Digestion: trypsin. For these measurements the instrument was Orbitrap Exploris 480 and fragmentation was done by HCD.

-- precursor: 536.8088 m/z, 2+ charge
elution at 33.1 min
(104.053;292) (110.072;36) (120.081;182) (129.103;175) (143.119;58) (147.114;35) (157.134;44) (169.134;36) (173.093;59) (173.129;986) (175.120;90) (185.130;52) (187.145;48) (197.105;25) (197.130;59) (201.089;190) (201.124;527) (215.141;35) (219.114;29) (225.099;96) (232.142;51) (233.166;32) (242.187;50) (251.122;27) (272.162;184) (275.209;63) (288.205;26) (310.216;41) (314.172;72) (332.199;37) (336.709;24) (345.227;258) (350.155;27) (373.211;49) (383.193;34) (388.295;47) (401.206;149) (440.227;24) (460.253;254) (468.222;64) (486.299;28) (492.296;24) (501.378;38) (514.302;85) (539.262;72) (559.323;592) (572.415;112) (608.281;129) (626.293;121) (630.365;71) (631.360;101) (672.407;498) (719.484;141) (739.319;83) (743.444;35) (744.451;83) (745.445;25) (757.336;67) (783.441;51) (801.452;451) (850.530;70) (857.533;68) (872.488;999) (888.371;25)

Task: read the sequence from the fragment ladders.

With m/z 536.8088 and charge 2+, the precursor has a neutral mass of 1071.603 Da.

y series (read from the C-terminus; start 19.018, water plus a proton):
y1 175.120: +156.102 = R
y2 232.142: +57.022 = G
y3 345.227: +113.085 = L/I
y4 460.253: +115.026 = D
y5 559.323: +99.070 = V
y6 672.407: +113.084 = L/I
y7 801.452: +129.045 = E
y8 872.488: +71.036 = A
Last y ion to MH+: 200.12 = a gap consistent with L/I + S, or T + V

b fragments, read from the N-terminus, starting with one proton (1.007):
b2 201.124: +200.117 = a gap consistent with L/I + S, or T + V
b3 272.162: +71.038 = A
b4 401.206: +129.044 = E

Partial sequence: [200.117]AELVDLGR. Read L as L or I.

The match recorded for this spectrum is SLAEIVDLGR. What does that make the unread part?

SL weighs 200.116, for the gap of 200.117.
The whole peptide comes to 1071.592 Da, against 1071.603 measured.

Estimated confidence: near certain
Fragment annotation: LA-CO internal 157.134, AE-CO internal 173.093, a(2)+ 173.129, y(1)+ 175.120, LA internal 185.130, AE internal 201.089, b(2)+ 201.124, y(2)+ 232.142, b(3)+ 272.162, LAE internal 314.172, y(6)++ 336.709, y(3)+ 345.227, a(4)+ 373.211, b(4)-H2O+ 383.193, b(4)+ 401.206, y(4)+ 460.253, y(5)+ 559.323, y(6)+ 672.407, y(7)-H2O+ 783.441, y(7)+ 801.452, y(8)+ 872.488